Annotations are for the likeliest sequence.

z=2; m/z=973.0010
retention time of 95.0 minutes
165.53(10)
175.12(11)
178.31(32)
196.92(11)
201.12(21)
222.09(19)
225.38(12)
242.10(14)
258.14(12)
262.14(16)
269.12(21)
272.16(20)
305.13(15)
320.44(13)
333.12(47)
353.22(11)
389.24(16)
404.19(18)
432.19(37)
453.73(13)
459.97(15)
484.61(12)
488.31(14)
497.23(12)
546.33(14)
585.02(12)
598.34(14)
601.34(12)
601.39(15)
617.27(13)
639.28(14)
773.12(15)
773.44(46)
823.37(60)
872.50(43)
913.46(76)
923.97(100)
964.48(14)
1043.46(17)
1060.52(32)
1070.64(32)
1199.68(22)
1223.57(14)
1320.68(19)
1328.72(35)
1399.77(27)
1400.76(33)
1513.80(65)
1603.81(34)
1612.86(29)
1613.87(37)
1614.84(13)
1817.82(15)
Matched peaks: [(269.12, "b2-CH4SO"), (305.13, "a2"), (333.12, "b2"), (389.24, "y3"), (404.19, "a3"), (432.19, "b3"), (488.31, "y4"), (601.39, "y5"), (617.27, "b5"), (773.44, "y7"), (872.50, "y8"), (964.48, "prec-NH3++"), (1070.64, "y10"), (1199.68, "y11"), (1328.72, "y12"), (1399.77, "y13"), (1400.76, "y13 isotope"), (1513.80, "y14"), (1612.86, "y15"), (1613.87, "y15 isotope")]
Top hit: (cam)-M(ox)QVNAEEVVVGDLVEIK
Estimated confidence: 0.70
Alternatives: -
Precursor neutral mass: 1943.987 Da

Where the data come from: The specimen is from Homo sapiens. Exploratory study of the proteome of neuromelanin granules and the surrounding substantia nigra tissue, isolated by laser microdissection from post-mortem brains of dementia with Lewy bodies cases and healthy controls. Global label-free data-dependent proteomics was validated by targeted parallel reaction monitoring. Digest: trypsin. Acquisition details: instrument Orbitrap Fusion Lumos, fragmentation HCD.